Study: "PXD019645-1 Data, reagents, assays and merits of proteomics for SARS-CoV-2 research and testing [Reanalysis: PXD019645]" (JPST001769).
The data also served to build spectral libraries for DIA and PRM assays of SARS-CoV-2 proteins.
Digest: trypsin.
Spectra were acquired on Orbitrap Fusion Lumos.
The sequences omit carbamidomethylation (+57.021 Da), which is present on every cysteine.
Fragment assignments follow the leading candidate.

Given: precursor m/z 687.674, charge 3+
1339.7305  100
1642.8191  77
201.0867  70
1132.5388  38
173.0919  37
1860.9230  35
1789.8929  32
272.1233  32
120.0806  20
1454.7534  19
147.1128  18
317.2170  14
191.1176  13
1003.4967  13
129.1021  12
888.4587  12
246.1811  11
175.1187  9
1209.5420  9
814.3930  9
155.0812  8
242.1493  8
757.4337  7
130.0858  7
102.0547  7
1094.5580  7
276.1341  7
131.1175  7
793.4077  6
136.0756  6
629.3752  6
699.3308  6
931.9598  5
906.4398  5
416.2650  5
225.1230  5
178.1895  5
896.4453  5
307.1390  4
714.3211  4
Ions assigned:
147.1128	y1
246.1811	y2
317.2170	y3
1339.7305	y13
1454.7534	y14
793.4077	y15(2+)
1642.8191	y16
1789.8929	y17
1860.9230	y18
201.0867	b2
272.1233	b3
129.1021	y1-18
130.0858	y1-17
173.0919	a2
276.1341	internal AFG
102.0547	immonium E
120.0806	immonium F
Peptide call: AEAFGMDPARPDQASTVAVK - highly likely, 90%
Mods: none | Monoisotopic mass: 2059.9997 Da | Matched intensity: 72% | Precursor neutral mass: 2060.000 Da